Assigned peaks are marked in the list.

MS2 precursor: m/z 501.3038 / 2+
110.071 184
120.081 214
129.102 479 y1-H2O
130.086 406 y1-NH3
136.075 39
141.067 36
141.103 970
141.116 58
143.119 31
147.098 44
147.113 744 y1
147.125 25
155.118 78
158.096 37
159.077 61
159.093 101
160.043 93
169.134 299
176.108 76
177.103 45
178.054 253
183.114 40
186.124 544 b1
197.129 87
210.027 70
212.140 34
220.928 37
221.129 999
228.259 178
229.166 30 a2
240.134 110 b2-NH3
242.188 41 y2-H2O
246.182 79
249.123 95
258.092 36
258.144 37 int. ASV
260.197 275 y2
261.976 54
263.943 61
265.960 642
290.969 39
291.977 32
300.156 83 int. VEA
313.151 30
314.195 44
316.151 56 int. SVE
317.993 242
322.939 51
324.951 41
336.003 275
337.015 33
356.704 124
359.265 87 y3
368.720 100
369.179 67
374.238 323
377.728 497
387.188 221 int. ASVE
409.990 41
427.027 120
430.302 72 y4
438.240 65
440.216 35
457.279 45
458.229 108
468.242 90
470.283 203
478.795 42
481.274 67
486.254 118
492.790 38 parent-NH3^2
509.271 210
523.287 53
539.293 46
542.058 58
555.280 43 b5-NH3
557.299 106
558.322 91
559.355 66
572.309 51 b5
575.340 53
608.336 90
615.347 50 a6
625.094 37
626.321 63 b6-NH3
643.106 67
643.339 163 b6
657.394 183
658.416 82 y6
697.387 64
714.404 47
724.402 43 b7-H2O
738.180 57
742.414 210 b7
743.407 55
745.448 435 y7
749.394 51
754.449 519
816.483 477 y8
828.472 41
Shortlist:
* [Carbamidomethyl]-KASVEAVIK 0.70
* K[Carbamidomethyl]ASVEAVIK 0.20
Positional isomers that this scan does not fully resolve.
Measured neutral mass: 1000.593 Da

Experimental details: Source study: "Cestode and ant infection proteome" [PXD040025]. Sampled organism(s): Temnothorax nylanderi. The peptides come from proteins digested with trypsin. Instrument used: Q Exactive HF. Fragmentation used: HCD.